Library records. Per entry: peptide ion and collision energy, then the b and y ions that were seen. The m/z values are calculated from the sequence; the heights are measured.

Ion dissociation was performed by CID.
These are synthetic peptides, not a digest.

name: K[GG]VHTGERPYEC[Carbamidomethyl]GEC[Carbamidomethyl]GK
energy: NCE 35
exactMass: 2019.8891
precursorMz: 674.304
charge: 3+
mzs: [204.134, 342.214, 364.165, 461.746, 479.272, 493.208, 501.686, 550.229, 580.320, 591.804, 628.263, 637.342, 656.326, 692.785, 710.260, 721.295, 736.341, 764.852, 766.384, 771.819, 829.373, 839.302, 840.349, 889.883, 909.388, 922.485, 937.899, 1099.418]
intensities: [1, 11, 9, 7, 5, 1, 1, 4, 4, 2, 6, 8, 18, 3, 5, 22, 3, 2, 2, 44, 17, 2, 100, 10, 8, 1, 10, 5]
ion: ["y_2", "b_2", "y_3", "b_7++", "b_3", "y_4", "y_8++", "y_5", "b_4", "b_9++", "y_10++", "b_5", "b_10++", "y_11++", "y_6", "y_12++", "b_11++", "b_12++", "b_6", "y_13++", "b_13++", "y_7", "y_14++", "y_15++", "b_14++", "b_7", "b_15++", "y_9"]

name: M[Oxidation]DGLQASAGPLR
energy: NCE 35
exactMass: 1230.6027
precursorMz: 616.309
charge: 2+
mzs: [175.119, 263.070, 288.203, 320.091, 385.256, 433.175, 442.277, 456.767, 485.277, 513.314, 542.791, 561.234, 600.346, 632.271, 671.383, 719.303, 790.340, 799.442, 847.361, 912.526, 969.548, 1057.498, 1084.575]
intensities: [2, 23, 2, 28, 27, 31, 82, 1, 4, 45, 1, 36, 84, 19, 100, 12, 26, 99, 10, 12, 23, 10, 5]
ion: ["y_1", "b_2", "y_2", "b_3", "y_3", "b_4", "y_4", "y_9++", "y_10++", "y_5", "y_11++", "b_5", "y_6", "b_6", "y_7", "b_7", "b_8", "y_8", "b_9", "y_9", "y_10", "b_11", "y_11"]

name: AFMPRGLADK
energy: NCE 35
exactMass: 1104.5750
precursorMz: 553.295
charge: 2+
mzs: [219.113, 262.140, 333.177, 350.153, 378.722, 387.210, 422.729, 444.242, 446.261, 447.206, 480.242, 503.282, 517.776, 603.307, 659.383, 660.329, 756.436, 773.413, 844.450, 887.477, 959.477]
intensities: [27, 10, 9, 3, 28, 1, 4, 68, 2, 3, 4, 9, 31, 7, 4, 5, 100, 15, 31, 40, 68]
ion: ["b_2", "y_2", "y_3", "b_3", "y_7++", "b_7++", "b_8++", "y_8++", "y_4", "b_4", "b_9++", "y_5", "y_9++", "b_5", "y_6", "b_6", "y_7", "b_7", "b_8", "y_8", "b_9"]

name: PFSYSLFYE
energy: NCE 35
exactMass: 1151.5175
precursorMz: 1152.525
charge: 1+
mzs: [332.160, 458.192, 495.224, 571.276, 582.256, 658.308, 695.340, 821.372, 842.408, 908.404, 1005.472, 1055.472]
intensities: [4, 3, 13, 3, 11, 8, 25, 9, 100, 7, 72, 4]
ion: ["b_3", "y_3", "b_4", "y_4", "b_5", "y_5", "b_6", "y_6", "b_7", "y_7", "b_8", "y_8"]

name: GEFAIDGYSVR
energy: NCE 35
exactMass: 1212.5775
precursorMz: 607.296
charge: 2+
mzs: [187.071, 274.187, 334.140, 348.669, 361.219, 405.177, 440.730, 514.264, 518.261, 524.283, 578.785, 581.304, 633.288, 690.309, 696.331, 809.415, 853.373, 880.452, 940.405, 1027.521, 1039.473]
intensities: [2, 9, 16, 3, 26, 34, 2, 50, 59, 13, 2, 41, 22, 7, 100, 47, 19, 28, 9, 6, 7]
ion: ["b_2", "y_2", "b_3", "y_6++", "y_3", "b_4", "y_8++", "y_9++", "b_5", "y_4", "y_10++", "y_5", "b_6", "b_7", "y_6", "y_7", "b_8", "y_8", "b_9", "y_9", "b_10"]

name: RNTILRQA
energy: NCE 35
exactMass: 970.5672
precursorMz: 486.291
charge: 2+
mzs: [218.114, 271.151, 372.199, 374.215, 377.738, 408.240, 441.767, 598.367, 600.383, 701.430, 754.468, 815.473]
intensities: [5, 5, 12, 2, 100, 12, 44, 47, 9, 16, 7, 30]
ion: ["y_2", "b_2", "b_3", "y_3", "b_6++", "y_7++", "b_7++", "b_5", "y_5", "y_6", "b_6", "y_7"]

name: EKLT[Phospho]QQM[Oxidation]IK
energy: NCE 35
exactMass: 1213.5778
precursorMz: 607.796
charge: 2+
mzs: [258.145, 260.197, 268.149, 332.178, 340.654, 371.229, 404.684, 407.232, 422.685, 478.201, 479.227, 534.743, 535.291, 543.275, 552.243, 663.349, 680.302, 808.360, 844.363, 955.395, 957.448, 1068.479]
intensities: [10, 14, 5, 5, 6, 22, 15, 31, 6, 18, 21, 37, 83, 58, 100, 58, 14, 13, 40, 6, 28, 15]
ion: ["b_2", "y_2", "y_4++", "y_5++", "b_5++", "b_3", "b_6++", "y_3", "y_6++", "b_7++", "y_7++", "b_8++", "y_4", "y_8++", "b_4", "y_5", "b_5", "b_6", "y_6", "b_7", "y_7", "b_8"]

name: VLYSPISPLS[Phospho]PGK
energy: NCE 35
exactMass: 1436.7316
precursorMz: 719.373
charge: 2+
mzs: [204.134, 213.160, 301.187, 339.665, 376.223, 383.181, 439.723, 463.255, 468.185, 488.249, 531.765, 560.308, 581.269, 613.297, 669.839, 673.392, 678.322, 760.424, 765.354, 857.477, 878.438, 970.561, 975.491, 1062.523, 1137.559, 1225.586, 1291.633]
intensities: [1, 9, 12, 1, 20, 2, 3, 30, 10, 49, 22, 8, 6, 65, 50, 41, 37, 10, 50, 2, 21, 9, 100, 40, 2, 33, 4]
ion: ["y_2", "b_2", "y_3", "y_6++", "b_3", "y_7++", "y_8++", "b_4", "y_4", "y_9++", "y_10++", "b_5", "y_5", "y_11++", "y_12++", "b_6", "y_6", "b_7", "y_7", "b_8", "y_8", "b_9", "y_9", "y_10", "b_10", "y_11", "b_12"]

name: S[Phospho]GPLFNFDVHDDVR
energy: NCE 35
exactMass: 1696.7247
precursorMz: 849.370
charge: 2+
mzs: [274.187, 322.080, 389.214, 428.201, 435.164, 501.736, 504.241, 558.757, 582.232, 597.753, 632.291, 641.300, 655.266, 688.833, 696.275, 712.780, 737.360, 740.369, 762.314, 765.870, 855.396, 958.371, 1002.464, 1057.439, 1116.507, 1194.498, 1263.575, 1309.525, 1376.659, 1424.552, 1523.620]
intensities: [70, 5, 17, 2, 4, 2, 15, 2, 6, 3, 11, 42, 5, 3, 9, 5, 62, 51, 4, 73, 19, 7, 42, 2, 100, 7, 42, 14, 33, 44, 8]
ion: ["y_2", "b_3", "y_3", "y_7++", "b_4", "y_8++", "y_4", "y_9++", "b_5", "b_10++", "y_10++", "y_5", "b_11++", "y_11++", "b_6", "b_12++", "y_12++", "y_6", "b_13++", "y_13++", "y_7", "b_8", "y_8", "b_9", "y_9", "b_10", "y_10", "b_11", "y_11", "b_12", "b_13"]

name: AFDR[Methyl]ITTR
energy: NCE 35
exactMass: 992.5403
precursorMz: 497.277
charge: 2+
mzs: [175.119, 219.113, 245.653, 276.167, 309.174, 330.711, 334.140, 359.698, 377.214, 388.225, 410.222, 461.759, 490.298, 504.257, 617.341, 660.415, 718.388, 775.442, 819.436]
intensities: [23, 5, 2, 5, 2, 100, 8, 5, 14, 9, 3, 15, 30, 7, 10, 2, 9, 10, 24]
ion: ["y_1", "b_2", "y_4++", "y_2", "b_5++", "y_5++", "b_3", "b_6++", "y_3", "y_6++", "b_7++", "y_7++", "y_4", "b_4", "b_5", "y_5", "b_6", "y_6", "b_7"]

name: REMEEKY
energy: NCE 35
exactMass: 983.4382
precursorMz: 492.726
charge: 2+
mzs: [182.081, 286.151, 310.176, 402.189, 414.676, 417.191, 439.219, 546.234, 675.277, 699.302, 803.372]
intensities: [13, 3, 11, 3, 4, 11, 20, 58, 100, 1, 36]
ion: ["y_1", "b_2", "y_2", "b_6++", "y_6++", "b_3", "y_3", "b_4", "b_5", "y_5", "b_6"]

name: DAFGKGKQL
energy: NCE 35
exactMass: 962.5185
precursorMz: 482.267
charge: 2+
mzs: [187.071, 260.160, 288.642, 315.700, 334.140, 388.255, 389.235, 391.161, 416.719, 424.753, 445.277, 519.256, 573.372, 576.278, 630.393, 704.373, 777.462, 832.431]
intensities: [11, 9, 13, 4, 8, 2, 100, 7, 30, 52, 17, 5, 8, 3, 53, 49, 20, 2]
ion: ["b_2", "y_2", "b_6++", "y_6++", "b_3", "y_3", "y_7++", "b_4", "b_8++", "y_8++", "y_4", "b_5", "y_5", "b_6", "y_6", "b_7", "y_7", "b_8"]